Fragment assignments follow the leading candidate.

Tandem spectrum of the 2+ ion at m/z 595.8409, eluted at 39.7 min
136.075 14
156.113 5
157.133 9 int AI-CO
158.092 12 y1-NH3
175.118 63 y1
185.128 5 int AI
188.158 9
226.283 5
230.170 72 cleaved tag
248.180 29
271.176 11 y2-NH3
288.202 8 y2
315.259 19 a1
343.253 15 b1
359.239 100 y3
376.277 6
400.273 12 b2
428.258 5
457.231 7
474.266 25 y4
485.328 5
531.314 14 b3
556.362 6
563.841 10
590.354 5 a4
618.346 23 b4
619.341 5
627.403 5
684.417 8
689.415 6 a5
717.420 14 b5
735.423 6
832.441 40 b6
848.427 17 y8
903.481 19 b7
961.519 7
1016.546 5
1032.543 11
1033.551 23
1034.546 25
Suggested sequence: [+229.1629]-IGMSVN[+0.9840]AIR
Match probability: 99%
PTMs: a TMT 6/10/11-plex tag on the N-terminus and deamidation on N6 | Elemental formula: C48[13C]4H92N13[15N]O15S | Theoretical neutral mass: 1189.6692 Da | Precursor mass error: -1.6 ppm | Bonds covered: 8 of 8 | From protein: Transcription elongation factor A protein 1 (TCEA1, P23193) | Residues: 46-54 | Precursor neutral mass: 1189.667 Da | Order not fixed by the main ion series: none

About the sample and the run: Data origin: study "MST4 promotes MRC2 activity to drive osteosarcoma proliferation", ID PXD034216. Biological source: Homo sapiens. Sample conditions: strain: SaOS-2; material: osteosarcoma cells; tmt mix: MST4 overexpression and empty vector control, three replicates each. Protease for the digest: trypsin. MS instrument: Orbitrap Fusion | fragmentation: HCD.